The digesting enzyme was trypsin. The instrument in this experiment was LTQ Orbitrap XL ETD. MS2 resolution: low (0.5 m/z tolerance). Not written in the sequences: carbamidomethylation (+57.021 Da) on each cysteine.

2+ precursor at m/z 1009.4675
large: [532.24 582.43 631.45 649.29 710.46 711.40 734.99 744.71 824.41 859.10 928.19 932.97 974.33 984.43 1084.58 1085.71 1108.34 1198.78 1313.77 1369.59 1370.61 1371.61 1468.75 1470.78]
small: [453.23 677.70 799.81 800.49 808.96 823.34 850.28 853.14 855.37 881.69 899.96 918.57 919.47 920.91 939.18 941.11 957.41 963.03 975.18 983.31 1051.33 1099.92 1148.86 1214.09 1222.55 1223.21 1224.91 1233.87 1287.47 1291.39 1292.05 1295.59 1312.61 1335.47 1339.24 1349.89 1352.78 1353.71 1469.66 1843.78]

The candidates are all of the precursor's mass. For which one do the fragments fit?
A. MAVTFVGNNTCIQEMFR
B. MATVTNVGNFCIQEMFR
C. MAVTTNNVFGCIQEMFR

Final answer: A, MAVTFVGNNTCIQEMFR.

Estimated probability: 99%
Ions assigned:
453.23,y3
532.24,b5-H2O
582.43,y4
631.45,b6-H2O
649.29,b6
710.46,y5
711.40,y5 isotope
734.99,y12++
823.34,y6
859.10,y14++
983.31,y7
1084.58,y8
1085.71,y8 isotope
1198.78,y9
1295.59,y10-NH3
1312.61,y10
1369.59,y11
1468.75,y12
1469.66,y12 isotope
1843.78,b16